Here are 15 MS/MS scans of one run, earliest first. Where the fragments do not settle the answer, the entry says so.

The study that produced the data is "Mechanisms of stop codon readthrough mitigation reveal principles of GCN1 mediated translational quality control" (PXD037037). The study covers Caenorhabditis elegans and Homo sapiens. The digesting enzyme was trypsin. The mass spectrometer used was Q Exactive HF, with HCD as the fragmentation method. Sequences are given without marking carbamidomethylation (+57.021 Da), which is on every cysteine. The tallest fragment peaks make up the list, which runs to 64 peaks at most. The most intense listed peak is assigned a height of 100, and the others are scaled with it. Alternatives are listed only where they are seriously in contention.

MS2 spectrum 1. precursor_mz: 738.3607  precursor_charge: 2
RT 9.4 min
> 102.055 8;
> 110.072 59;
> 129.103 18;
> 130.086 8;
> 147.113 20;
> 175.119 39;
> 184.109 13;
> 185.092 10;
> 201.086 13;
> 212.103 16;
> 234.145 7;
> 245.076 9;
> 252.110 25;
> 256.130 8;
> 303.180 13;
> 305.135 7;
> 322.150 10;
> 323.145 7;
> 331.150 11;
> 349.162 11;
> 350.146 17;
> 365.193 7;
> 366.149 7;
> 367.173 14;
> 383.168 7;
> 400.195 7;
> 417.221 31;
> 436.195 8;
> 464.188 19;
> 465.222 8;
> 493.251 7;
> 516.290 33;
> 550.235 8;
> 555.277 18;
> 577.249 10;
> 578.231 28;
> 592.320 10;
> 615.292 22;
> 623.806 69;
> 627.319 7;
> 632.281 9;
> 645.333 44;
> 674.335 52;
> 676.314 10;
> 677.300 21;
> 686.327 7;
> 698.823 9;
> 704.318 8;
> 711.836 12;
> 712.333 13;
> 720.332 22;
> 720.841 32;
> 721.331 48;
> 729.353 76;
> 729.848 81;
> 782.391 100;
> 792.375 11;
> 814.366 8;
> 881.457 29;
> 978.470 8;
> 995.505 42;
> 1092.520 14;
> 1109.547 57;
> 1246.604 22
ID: QTHNNVHEVNQR (99%)
Chemical formula: C59H94N24O21; Calculated mass: 1474.7025 Da; Organism: Caenorhabditis elegans; Residues the ladder does not order: none
Identified fragments: y6 (782.391); p-NH3++ (729.848); p-H2O++ (729.353); y10++ (623.806); immonium H (110.072); y9 (1109.547); y11++ (674.335); y5 (645.333); y8 (995.505); y1 (175.119); y4 (516.290); y3 (417.221); y7 (881.457); b5-NH3 (578.231); internal HN (252.110); y10-NH3++ (615.292); y10 (1246.604); b6-NH3 (677.300); b4-NH3 (464.188); y9++ (555.277); b3-NH3 (350.146); b2-H2O (212.103); b3 (367.173); y9-NH3 (1092.520); y2 (303.180); b3-H2O (349.162); b6-H2O (676.314); b5-H2O (577.249); internal HNNV (465.222); b7-NH3 (814.366); y8-NH3 (978.470); immonium E (102.055); y5-H2O (627.319); y3-NH3 (400.195)

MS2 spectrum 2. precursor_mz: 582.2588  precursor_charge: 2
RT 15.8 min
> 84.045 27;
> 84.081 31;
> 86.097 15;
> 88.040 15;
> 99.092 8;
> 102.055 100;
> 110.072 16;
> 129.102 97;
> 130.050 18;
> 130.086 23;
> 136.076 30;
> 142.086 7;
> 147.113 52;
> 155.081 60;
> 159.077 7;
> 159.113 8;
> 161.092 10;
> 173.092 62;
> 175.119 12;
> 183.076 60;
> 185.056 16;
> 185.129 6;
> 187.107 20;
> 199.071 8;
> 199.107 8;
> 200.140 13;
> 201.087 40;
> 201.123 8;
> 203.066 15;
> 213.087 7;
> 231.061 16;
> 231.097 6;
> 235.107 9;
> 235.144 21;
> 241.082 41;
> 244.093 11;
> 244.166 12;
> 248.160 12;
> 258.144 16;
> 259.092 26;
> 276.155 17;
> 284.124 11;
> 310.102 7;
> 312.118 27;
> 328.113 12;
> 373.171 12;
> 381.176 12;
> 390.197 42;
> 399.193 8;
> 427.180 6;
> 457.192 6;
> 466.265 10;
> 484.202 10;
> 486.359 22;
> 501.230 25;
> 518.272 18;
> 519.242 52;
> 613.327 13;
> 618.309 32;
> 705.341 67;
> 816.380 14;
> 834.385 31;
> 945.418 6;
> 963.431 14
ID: EAEESVENEK (99%)
Chemical formula: C46H74N12O23; Calculated mass: 1162.4990 Da; Organism: Caenorhabditis elegans; Residues the ladder does not order: E1-A2
Identified fragments: a1 (102.055); y1-H2O (129.102); y6 (705.341); a2 (173.092); b2-H2O (183.076); y4 (519.242); y1 (147.113); y3 (390.197); internal EE-H2O (241.082); b2 (201.087); y5 (618.309); y7 (834.385); immonium K-NH3 (84.081); immonium E-H2O (84.045); b3-H2O (312.118); internal EE (259.092); y4-H2O (501.230); y1-NH3 (130.086); internal SV (187.107); y2 (276.155); y2-H2O (258.144); y7-H2O (816.380); y8 (963.431); y3-NH3 (373.171); internal EN (244.093); internal SV-CO (159.113); internal EE-CO (231.097); y8-H2O (945.418)

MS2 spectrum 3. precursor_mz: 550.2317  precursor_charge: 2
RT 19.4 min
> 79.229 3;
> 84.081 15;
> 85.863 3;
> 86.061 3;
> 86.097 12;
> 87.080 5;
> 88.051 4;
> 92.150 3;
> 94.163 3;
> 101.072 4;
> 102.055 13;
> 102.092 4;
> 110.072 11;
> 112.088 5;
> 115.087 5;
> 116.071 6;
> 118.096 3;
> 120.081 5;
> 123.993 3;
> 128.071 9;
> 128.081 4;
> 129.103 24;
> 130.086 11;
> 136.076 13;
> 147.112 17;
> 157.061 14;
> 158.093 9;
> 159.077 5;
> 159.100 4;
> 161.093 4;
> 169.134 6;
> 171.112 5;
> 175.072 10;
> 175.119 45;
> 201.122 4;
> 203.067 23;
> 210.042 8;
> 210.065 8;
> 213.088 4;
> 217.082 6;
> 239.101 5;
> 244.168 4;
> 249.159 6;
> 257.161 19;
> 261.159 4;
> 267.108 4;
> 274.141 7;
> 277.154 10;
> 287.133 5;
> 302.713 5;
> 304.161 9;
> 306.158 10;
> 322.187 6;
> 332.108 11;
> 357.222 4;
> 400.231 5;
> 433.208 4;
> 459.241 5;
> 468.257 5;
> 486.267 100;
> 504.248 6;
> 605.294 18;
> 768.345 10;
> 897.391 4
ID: SDEYTAEER (99%)
Chemical formula: C44H66N12O21; Calculated mass: 1098.4465 Da; Organism: Caenorhabditis elegans; Residues the ladder does not order: S1-D2
Identified fragments: y1 (175.119); b2 (203.067); y5 (605.294); immonium Y (136.076); immonium E (102.055); b3 (332.108); y6 (768.345); a2 (175.072); y2 (304.161); y1-NH3 (158.093); y4 (504.248); y2-NH3 (287.133); immonium R-NH3 (112.088); y3 (433.208); y7 (897.391)

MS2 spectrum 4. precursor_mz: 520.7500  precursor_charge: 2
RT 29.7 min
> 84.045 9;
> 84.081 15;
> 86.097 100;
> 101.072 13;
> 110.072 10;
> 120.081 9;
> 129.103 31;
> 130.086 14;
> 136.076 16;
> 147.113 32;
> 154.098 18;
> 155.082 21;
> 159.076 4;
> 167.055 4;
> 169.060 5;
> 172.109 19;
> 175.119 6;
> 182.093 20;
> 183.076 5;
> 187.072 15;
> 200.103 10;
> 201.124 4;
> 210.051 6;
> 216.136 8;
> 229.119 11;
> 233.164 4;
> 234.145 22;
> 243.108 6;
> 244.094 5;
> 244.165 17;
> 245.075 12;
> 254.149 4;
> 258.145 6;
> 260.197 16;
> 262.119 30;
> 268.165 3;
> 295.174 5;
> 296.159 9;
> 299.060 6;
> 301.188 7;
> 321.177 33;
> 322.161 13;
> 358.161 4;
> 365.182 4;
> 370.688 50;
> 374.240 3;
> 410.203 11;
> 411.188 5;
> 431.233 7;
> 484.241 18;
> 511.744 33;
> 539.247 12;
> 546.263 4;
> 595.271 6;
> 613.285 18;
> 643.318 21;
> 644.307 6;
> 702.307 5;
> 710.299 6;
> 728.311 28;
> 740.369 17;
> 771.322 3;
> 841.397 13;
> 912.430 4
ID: QALDEYSSK (99%)
Chemical formula: C44H69N11O18; Calculated mass: 1039.4822 Da; Organism: Caenorhabditis elegans; Residues the ladder does not order: none
Identified fragments: immonium L/I (86.097); p-H2O++ (511.744); y3 (321.177); y1 (147.113); y1-H2O (129.103); y6 (728.311); y2 (234.145); b2-H2O (182.093); a2 (172.109); y4 (484.241); y5 (613.285); immonium Y (136.076); immonium K-NH3 (84.081); y1-NH3 (130.086); y7 (841.397); a1 (101.072); internal DE (245.075); b5-H2O (539.247); b4-H2O (410.203); internal LD (229.119); b2 (200.103); immonium E-H2O (84.045); b3-NH3 (296.159); y2-H2O (216.136); y5-H2O (595.271); y6-H2O (710.299); b4-NH3 (411.188); b2-NH3 (183.076); b6-H2O (702.307); b3-H2O (295.174); internal LDE (358.161); y8 (912.430); internal LD-CO (201.124)

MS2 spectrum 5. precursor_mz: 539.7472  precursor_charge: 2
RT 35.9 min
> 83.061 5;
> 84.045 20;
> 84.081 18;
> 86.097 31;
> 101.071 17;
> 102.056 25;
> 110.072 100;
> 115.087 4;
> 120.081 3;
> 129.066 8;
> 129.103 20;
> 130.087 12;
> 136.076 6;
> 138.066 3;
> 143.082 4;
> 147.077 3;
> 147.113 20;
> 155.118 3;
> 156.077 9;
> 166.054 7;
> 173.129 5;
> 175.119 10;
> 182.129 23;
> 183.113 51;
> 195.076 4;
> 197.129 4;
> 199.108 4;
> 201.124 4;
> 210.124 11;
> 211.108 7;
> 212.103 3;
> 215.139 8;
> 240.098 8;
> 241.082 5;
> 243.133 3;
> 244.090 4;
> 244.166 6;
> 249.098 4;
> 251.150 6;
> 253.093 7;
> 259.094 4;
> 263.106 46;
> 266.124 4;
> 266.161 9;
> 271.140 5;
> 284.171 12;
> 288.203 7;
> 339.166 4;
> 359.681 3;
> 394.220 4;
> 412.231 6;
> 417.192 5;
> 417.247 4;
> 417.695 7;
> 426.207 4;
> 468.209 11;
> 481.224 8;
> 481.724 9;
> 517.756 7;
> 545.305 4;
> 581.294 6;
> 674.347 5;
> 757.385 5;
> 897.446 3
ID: EQM[+15.9949]EQELR (90%)
Chemical formula: C42H71N13O18S; Calculated mass: 1077.4761 Da; Organism: Caenorhabditis elegans; Residues the ladder does not order: E1-M3
Identified fragments: immonium L/I (86.097); a1 (102.056); immonium E-H2O (84.045); immonium Q (101.071); y1 (175.119); b2-H2O (240.098); y2 (288.203); y5 (674.347); b2-NH3 (241.082); y6-CH4SO (757.385); y4 (545.305); y3 (417.247)

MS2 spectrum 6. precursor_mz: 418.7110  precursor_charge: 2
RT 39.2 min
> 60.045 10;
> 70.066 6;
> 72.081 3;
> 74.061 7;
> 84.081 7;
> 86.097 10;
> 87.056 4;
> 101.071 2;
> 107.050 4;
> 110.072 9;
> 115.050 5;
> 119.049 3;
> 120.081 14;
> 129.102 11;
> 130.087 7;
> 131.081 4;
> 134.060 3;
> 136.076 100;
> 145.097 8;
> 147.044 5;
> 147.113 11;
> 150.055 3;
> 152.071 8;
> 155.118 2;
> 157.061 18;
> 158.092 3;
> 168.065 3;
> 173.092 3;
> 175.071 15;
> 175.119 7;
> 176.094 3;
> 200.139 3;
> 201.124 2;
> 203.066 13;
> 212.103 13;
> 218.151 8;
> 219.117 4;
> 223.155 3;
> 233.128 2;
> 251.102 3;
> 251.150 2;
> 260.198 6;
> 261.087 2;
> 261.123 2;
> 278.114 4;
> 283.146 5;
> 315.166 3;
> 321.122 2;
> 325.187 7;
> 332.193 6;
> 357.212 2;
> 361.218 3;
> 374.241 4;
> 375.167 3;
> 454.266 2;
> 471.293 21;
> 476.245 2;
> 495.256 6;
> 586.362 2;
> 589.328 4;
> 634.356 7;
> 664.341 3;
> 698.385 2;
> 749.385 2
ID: SDYPNLK (99%)
Chemical formula: C37H57N9O13; Calculated mass: 835.4076 Da; Organism: Caenorhabditis elegans; Residues the ladder does not order: none
Identified fragments: immonium Y (136.076); y4 (471.293); a2 (175.071); internal PN (212.103); b2 (203.066); y1 (147.113); y1-H2O (129.102); a1 (60.045); immonium L/I (86.097); y5 (634.356); immonium K-NH3 (84.081); internal PNL (325.187); y1-NH3 (130.087); y2 (260.198); immonium P (70.066); immonium N (87.056); y3 (374.241); internal YPN (375.167); y4-NH3 (454.266); internal YP-CO (233.128); internal YP (261.123); y3-NH3 (357.212); y6 (749.385)

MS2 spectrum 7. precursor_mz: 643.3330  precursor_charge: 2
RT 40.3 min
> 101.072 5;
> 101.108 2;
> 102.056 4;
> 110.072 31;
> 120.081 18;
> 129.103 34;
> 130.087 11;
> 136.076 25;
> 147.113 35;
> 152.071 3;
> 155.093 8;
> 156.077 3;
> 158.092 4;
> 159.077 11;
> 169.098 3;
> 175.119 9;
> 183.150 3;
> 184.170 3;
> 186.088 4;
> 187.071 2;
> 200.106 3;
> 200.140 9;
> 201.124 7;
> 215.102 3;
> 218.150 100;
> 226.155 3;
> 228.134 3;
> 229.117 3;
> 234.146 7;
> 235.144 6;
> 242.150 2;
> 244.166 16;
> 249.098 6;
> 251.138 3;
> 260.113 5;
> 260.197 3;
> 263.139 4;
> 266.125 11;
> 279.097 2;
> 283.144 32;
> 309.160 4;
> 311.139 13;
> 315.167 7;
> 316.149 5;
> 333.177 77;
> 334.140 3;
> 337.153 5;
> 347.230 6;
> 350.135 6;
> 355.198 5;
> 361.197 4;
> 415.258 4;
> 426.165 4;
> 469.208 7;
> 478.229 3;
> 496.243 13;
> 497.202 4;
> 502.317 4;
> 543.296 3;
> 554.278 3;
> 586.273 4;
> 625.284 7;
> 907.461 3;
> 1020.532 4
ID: HQLFTASEQPK (90%)
Chemical formula: C57H88N16O18; Calculated mass: 1284.6463 Da; Organism: Caenorhabditis elegans; Residues the ladder does not order: H1-Q2, F4-Q9
Identified fragments: y1 (147.113); y1-H2O (129.103); immonium H (110.072); immonium F (120.081); y2 (244.166); y1-NH3 (130.087); b2 (266.125); b2-NH3 (249.098); y3-NH3 (355.198); immonium Q (101.072); y9 (1020.532); immonium E (102.056); b3-H2O (361.197); y2-H2O (226.155); y8 (907.461); immonium K (101.108)

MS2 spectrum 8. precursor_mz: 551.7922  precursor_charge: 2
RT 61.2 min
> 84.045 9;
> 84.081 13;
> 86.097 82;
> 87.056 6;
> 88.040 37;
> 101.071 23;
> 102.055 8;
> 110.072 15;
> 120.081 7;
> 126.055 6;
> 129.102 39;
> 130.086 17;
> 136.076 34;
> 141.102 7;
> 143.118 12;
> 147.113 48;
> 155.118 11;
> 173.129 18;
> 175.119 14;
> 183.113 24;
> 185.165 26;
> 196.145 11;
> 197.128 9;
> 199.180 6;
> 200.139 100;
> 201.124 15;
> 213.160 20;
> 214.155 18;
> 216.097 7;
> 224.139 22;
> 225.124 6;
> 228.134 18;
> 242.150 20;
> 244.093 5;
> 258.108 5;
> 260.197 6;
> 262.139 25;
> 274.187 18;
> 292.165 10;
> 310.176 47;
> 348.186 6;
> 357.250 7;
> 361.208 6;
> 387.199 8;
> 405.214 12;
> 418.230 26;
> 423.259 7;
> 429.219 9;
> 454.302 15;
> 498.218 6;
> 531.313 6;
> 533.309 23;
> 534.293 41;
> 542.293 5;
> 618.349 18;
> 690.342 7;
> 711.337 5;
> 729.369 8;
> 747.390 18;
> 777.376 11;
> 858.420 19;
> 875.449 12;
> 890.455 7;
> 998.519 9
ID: NLQESLGVDK (99%)
Chemical formula: C46H79N13O18; Calculated mass: 1101.5666 Da; Organism: Caenorhabditis elegans; Residues the ladder does not order: N1-L2
Identified fragments: a2 (200.139); immonium L/I (86.097); y1 (147.113); y1-H2O (129.102); immonium D (88.040); y4 (418.230); y2 (262.139); immonium Q (101.071); y8-NH3 (858.420); b2 (228.134); y7 (747.390); y6 (618.349); y1-NH3 (130.086); immonium K-NH3 (84.081); y8 (875.449); immonium E-H2O (84.045); y8-H2O++ (429.219); immonium E (102.055); y3 (361.208); y5 (531.313); a1 (87.056)

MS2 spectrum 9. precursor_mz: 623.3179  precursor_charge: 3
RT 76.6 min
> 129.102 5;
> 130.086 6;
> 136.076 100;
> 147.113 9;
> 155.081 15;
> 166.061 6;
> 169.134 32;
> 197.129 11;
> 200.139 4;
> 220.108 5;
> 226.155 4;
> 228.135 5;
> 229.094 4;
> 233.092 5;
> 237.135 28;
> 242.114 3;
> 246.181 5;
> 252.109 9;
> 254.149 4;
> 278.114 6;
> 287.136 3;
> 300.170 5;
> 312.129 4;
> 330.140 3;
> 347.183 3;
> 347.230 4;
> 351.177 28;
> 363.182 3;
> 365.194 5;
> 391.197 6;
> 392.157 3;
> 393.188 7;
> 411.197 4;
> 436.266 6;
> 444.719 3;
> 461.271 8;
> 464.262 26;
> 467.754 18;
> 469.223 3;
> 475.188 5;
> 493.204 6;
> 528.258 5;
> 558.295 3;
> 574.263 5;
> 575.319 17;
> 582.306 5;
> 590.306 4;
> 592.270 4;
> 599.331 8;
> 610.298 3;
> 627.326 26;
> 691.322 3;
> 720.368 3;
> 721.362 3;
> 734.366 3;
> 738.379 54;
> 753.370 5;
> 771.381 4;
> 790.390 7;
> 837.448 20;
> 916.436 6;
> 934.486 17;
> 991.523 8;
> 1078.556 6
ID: VHNLYYSGPVYNNTVK (99%)
Chemical formula: C86H126N22O25; Calculated mass: 1866.9264 Da; Organism: Caenorhabditis elegans; Residues the ladder does not order: V1-H2
Identified fragments: immonium Y (136.076); y6 (738.379); internal PV-CO (169.134); b3 (351.177); b2 (237.135); b4 (464.262); b5 (627.326); y7 (837.448); y8++ (467.754); y5 (575.319); internal GP (155.081); internal PV (197.129); y1 (147.113); internal HN (252.109); y4 (461.271); a5 (599.331); y9 (991.523); b6 (790.390); internal NLY (391.197); y1-NH3 (130.086); b8-H2O (916.436); a4 (436.266); internal YNNT (493.204); y10 (1078.556); internal YN (278.114); internal NL (228.135); y1-H2O (129.102); internal HNL (365.194); y2 (246.181); internal HNLY (528.258); internal GPV (254.149); internal NN (229.094); internal NL-CO (200.139); y3 (347.230); internal NNT-H2O (312.129); internal NNT (330.140); b5-NH3 (610.298); y5-NH3 (558.295); internal YNN (392.157); internal SGP (242.114); y6-H2O (720.368)

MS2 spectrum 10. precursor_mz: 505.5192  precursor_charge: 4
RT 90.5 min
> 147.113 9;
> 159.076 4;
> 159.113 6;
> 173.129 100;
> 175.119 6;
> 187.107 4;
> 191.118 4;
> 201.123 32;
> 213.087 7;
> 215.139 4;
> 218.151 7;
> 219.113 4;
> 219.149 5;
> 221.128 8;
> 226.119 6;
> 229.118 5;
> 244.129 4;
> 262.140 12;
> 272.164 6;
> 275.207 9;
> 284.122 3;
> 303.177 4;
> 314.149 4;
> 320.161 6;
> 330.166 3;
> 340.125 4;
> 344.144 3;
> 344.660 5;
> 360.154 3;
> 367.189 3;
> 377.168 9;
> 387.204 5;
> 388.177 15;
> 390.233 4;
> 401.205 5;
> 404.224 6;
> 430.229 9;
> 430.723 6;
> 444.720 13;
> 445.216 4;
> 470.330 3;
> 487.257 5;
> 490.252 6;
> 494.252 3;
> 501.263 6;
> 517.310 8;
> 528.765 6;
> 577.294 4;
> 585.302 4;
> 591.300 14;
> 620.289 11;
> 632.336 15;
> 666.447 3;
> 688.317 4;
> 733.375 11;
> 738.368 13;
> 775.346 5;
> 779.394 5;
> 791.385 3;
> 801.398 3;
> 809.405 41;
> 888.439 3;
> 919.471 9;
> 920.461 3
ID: LSGLGHAHDLVSVIDDDKK (99%)
Chemical formula: C87H143N25O30; Calculated mass: 2018.0433 Da; Organism: Caenorhabditis elegans; Residues the ladder does not order: L1-S2, G3-H8, S12-V13
Identified fragments: a2 (173.129); b2 (201.123); b9++ (444.720); y5 (620.289); y6 (733.375); y1 (147.113); y2 (275.207); y8 (919.471); b10++ (501.263); y4-H2O (487.257); internal DL (229.118); b8++ (387.204); b12-H2O++ (585.302); y3-NH3++ (187.107); y4-H2O++ (244.129); y3 (390.233); y6++ (367.189); b9 (888.439); internal IDD (344.144)

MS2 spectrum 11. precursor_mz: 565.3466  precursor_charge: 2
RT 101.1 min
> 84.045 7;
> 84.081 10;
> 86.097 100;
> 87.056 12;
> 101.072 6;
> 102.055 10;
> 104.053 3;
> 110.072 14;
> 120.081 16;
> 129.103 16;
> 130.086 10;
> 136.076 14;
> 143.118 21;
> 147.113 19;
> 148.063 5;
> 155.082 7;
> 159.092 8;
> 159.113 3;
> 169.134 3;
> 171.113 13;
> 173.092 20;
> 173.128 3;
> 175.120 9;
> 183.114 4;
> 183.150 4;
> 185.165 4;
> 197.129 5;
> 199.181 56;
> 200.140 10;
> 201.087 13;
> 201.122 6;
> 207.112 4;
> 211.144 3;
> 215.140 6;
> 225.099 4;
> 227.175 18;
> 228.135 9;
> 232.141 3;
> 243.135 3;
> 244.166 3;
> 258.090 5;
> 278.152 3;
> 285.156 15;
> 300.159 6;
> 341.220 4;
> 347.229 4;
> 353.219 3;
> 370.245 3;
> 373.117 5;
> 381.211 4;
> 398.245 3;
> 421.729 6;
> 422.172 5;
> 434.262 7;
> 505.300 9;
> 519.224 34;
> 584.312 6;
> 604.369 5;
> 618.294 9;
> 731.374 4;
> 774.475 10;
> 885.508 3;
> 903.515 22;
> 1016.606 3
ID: IIEGLVASSIK (99%)
Chemical formula: C51H92N12O16; Calculated mass: 1128.6754 Da; Organism: Caenorhabditis elegans; Residues the ladder does not order: G4-L5, S9-I10
Identified fragments: immonium L/I (86.097); a2 (199.181); y9 (903.515); internal GL-CO (143.118); y1 (147.113); b2 (227.175); y1-H2O (129.103); internal GL (171.113); immonium E (102.055); immonium K-NH3 (84.081); y1-NH3 (130.086); y8 (774.475); y5 (505.300); y4 (434.262); immonium E-H2O (84.045); internal IE-CO (215.140); internal SI (201.122); y6 (604.369); internal GLVA (341.220); internal SI-H2O (183.114); y3 (347.229); y9-H2O (885.508); internal SI-CO (173.128); internal IE (243.135); y10 (1016.606)

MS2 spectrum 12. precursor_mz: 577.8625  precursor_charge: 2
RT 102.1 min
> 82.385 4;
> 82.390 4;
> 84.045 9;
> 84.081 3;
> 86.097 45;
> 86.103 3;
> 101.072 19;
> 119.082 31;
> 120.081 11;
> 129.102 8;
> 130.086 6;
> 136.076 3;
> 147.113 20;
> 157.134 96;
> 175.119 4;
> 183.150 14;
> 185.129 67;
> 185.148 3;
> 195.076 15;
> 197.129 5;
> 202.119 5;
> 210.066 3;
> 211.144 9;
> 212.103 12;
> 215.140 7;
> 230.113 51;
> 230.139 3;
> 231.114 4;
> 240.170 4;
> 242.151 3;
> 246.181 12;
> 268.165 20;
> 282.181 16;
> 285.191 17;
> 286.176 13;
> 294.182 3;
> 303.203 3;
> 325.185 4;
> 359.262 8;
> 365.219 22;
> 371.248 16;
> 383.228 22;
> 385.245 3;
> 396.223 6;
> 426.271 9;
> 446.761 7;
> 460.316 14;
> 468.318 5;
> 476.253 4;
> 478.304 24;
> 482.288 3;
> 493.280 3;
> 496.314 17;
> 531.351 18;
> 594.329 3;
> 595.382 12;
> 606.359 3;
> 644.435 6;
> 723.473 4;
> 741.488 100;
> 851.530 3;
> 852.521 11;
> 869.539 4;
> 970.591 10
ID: ALTQPIATIVK (99%)
Chemical formula: C53H95N13O15; Calculated mass: 1153.7071 Da; Organism: Caenorhabditis elegans; Residues the ladder does not order: A1-L2
Identified fragments: y7 (741.488); a2 (157.134); b2 (185.129); internal TQ (230.113); immonium L/I (86.097); internal PIAT (383.228); b3-H2O (268.165); y1 (147.113); immonium Q (101.072); y5 (531.351); internal PIATI (496.314); y7++ (371.248); internal PIA (282.181); y4 (460.316); internal PI-CO (183.150); b3 (286.176); internal TQ-H2O (212.103); internal PIATIV (595.382); y2 (246.181); y8-NH3 (852.521); y9 (970.591); internal PI (211.144); immonium Q-NH3 (84.045); y8-H2O++ (426.271); y1-H2O (129.102); y3 (359.262); internal LT (215.140); b4-H2O (396.223); y6 (644.435); y1-NH3 (130.086); internal LT-H2O (197.129); internal TQ-CO (202.119); y7-H2O (723.473); y8 (869.539); b6-H2O (606.359); immonium K-NH3 (84.081); y8-H2O (851.530); internal ATIV (385.245); b5-H2O (493.280)

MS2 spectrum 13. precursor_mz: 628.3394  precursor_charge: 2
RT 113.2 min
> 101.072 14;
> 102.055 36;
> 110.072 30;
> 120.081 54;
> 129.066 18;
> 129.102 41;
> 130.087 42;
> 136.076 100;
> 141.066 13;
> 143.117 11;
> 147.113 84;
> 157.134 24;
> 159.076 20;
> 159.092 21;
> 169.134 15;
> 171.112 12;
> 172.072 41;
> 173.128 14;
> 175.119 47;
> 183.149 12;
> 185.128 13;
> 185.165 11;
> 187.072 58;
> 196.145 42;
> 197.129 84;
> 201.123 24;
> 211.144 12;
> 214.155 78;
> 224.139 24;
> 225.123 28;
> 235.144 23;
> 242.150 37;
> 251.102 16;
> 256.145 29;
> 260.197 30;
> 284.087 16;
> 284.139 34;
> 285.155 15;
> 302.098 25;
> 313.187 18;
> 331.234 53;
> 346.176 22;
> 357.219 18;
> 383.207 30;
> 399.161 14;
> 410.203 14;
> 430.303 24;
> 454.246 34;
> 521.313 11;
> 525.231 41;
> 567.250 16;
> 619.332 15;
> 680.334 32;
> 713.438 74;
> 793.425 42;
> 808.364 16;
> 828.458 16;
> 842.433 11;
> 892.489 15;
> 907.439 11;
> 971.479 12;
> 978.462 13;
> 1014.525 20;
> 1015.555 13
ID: LSYVILNYDR (98%)
Chemical formula: C58H90N14O17; Calculated mass: 1254.6608 Da; Residues the ladder does not order: L1-S2, N7-D9
Identified fragments: immonium Y (136.076); y1 (175.119); y6 (793.425); y5 (680.334); b2 (201.123); b3-H2O (346.176); y4 (567.250); p-H2O++ (619.332); y7 (892.489); a2 (173.128)

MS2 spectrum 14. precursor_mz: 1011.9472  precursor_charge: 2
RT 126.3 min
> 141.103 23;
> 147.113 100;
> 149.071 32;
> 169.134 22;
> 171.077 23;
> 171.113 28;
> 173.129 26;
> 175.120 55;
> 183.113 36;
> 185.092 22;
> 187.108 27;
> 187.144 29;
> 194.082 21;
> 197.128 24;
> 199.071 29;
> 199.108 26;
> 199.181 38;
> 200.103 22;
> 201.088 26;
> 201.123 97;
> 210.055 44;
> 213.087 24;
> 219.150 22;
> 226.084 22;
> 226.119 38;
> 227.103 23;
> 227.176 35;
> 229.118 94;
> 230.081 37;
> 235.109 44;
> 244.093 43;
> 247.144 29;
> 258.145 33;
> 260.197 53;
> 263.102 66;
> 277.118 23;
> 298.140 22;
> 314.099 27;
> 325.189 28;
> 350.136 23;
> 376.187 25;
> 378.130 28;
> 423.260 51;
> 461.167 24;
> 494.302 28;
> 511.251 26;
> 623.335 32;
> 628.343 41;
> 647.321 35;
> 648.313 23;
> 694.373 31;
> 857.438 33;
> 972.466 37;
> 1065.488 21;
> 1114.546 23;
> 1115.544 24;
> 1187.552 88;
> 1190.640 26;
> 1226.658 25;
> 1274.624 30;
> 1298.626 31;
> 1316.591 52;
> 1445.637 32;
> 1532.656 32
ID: IDFDSEESQDYAEAYLK (99%)
Chemical formula: C89H127N19O35; Calculated mass: 2021.8742 Da; Residues the ladder does not order: I1-D2, S8-Q9
Identified fragments: y1 (147.113); a2 (201.123); b2 (229.118); y10 (1187.552); y2 (260.197); y11 (1316.591); y3 (423.260); y8 (972.466); y7 (857.438); y13 (1532.656); y12 (1445.637); y5 (623.335); y6 (694.373); internal DFD (378.130); y4 (494.302); b3 (376.187); internal FDS (350.136)

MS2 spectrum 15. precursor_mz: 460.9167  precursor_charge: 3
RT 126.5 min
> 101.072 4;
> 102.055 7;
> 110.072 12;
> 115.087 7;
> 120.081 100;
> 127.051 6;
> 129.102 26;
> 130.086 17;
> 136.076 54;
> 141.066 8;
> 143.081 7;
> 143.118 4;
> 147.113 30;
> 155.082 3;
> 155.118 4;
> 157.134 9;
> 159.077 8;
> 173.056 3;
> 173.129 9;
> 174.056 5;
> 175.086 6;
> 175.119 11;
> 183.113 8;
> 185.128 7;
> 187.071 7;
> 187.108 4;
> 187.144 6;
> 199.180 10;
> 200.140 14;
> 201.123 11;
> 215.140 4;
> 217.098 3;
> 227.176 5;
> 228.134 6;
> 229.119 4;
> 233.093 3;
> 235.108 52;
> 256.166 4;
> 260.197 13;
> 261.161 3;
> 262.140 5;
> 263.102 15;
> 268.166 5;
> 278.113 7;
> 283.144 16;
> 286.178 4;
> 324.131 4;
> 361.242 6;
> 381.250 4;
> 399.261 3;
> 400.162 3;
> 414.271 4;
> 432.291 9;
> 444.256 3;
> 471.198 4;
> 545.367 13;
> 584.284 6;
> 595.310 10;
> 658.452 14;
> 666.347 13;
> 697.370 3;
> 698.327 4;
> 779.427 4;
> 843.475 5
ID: FYNLADHFIIK (70%) or something unlisted (30%)
Identified fragments: immonium F (120.081); immonium Y (136.076); y1 (147.113); y1-H2O (129.102); y1-NH3 (130.086); a2 (283.144); y2 (260.197); immonium H (110.072); y3++ (187.144); y7 (843.475); internal ADHF (471.198); internal ADH (324.131); internal DHF (400.162)